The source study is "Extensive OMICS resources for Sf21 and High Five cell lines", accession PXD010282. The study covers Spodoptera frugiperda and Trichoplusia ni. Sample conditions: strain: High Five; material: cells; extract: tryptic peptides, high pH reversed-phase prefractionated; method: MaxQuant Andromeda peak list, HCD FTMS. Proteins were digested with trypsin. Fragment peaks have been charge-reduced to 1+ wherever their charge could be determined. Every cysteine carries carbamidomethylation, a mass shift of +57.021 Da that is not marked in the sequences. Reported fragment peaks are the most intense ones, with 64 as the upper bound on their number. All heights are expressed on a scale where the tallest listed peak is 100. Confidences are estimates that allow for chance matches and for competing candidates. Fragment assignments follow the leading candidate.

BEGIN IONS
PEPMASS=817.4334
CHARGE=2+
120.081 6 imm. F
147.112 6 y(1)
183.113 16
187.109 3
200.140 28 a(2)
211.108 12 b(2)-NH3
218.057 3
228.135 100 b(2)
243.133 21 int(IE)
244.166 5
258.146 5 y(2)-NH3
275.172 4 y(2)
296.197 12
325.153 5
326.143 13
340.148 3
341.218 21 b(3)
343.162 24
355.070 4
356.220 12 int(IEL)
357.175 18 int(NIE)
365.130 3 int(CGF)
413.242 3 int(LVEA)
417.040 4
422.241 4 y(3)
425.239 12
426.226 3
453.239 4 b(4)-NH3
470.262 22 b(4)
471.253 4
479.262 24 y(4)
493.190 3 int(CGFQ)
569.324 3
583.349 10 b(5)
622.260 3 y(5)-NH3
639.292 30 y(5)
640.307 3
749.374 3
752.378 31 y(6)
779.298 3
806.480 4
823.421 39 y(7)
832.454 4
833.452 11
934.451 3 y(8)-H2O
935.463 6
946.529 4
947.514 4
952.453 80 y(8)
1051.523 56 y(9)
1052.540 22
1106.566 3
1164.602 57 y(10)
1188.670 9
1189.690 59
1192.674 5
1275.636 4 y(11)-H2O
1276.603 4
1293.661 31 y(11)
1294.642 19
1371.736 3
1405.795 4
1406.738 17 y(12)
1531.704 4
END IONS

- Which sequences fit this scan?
  #1 LNIELVEALCGFQK | 99%

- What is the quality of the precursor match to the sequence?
  Calculation gives m/z 817.4345, hence an error of -1.4 ppm.

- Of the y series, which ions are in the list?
  y1, y2, y3, y4, y5, y6, y7, y8, y9, y10, y11 and y12.

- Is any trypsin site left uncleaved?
  Zero.

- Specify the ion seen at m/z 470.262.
  At m/z 470.262: b(4), corresponding to the first 4 residues (LNIE), charge 1+.